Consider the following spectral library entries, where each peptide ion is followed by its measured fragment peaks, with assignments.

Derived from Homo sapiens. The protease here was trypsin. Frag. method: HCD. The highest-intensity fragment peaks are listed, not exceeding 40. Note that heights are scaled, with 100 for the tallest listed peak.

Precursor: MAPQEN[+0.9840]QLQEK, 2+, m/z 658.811
115.090 3
129.105 3
130.072 3
147.116 4 y1
175.091 9 a2
198.125 4 internal PQ-CO
203.086 6 b2
226.120 20 internal PQ
258.112 2 internal QE
258.149 4 y2-H2O
276.157 5 y2
315.042 1
355.163 8 internal PQE
386.204 2 y3-H2O
387.189 3 y3-NH3
404.215 3 y3
470.190 6 internal PQEN[+0.9840]
500.244 4 y8-H2O++
509.250 3 y8++
517.301 6 y4
540.257 2
548.771 5 y9-H2O++
549.263 15 y9-NH3++
557.285 7
557.776 100 y9++
593.293 4 y10++
598.251 4 internal PQEN[+0.9840]Q
628.334 3 y5-NH3
645.360 12 y5
711.336 2 internal PQEN[+0.9840]QL
760.387 14 y6
839.394 2
871.419 4 y7-H2O
888.445 2
889.431 22 y7
968.443 2
999.477 2 y8-H2O
1000.465 8 y8-NH3
1017.493 6 y8
1114.545 14 y9
P(correct): 98%